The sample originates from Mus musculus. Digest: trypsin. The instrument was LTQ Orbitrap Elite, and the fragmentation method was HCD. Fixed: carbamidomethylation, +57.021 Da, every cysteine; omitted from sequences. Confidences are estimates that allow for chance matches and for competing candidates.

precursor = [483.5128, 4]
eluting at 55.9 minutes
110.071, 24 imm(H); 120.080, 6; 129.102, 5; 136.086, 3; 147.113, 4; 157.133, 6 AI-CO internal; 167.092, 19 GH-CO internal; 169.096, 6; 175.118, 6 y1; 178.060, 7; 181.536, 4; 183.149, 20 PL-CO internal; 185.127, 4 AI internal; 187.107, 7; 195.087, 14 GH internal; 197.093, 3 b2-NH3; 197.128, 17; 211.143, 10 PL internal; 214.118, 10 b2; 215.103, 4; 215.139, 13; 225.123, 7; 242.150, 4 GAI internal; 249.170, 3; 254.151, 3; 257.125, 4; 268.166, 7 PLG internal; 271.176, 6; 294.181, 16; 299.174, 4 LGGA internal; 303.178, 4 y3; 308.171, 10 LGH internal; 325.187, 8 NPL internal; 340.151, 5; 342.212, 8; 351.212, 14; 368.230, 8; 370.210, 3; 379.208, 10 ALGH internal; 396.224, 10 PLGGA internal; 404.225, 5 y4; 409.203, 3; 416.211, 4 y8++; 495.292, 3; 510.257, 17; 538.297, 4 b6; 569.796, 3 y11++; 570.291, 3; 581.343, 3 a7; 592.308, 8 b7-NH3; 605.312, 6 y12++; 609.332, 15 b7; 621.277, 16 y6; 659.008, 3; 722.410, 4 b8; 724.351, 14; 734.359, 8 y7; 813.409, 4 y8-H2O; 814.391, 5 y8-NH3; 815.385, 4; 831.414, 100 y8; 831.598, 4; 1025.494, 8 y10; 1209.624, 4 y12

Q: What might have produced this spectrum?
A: VNPLGGAIALGHPLGCTGAR [secure]

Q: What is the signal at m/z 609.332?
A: The peak at m/z 609.332 belongs to b7, i.e. the first 7 residues (VNPLGGA), charge 1+.

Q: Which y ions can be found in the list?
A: y1, y3, y4, y6, y7, y8, y10, y11 and y12.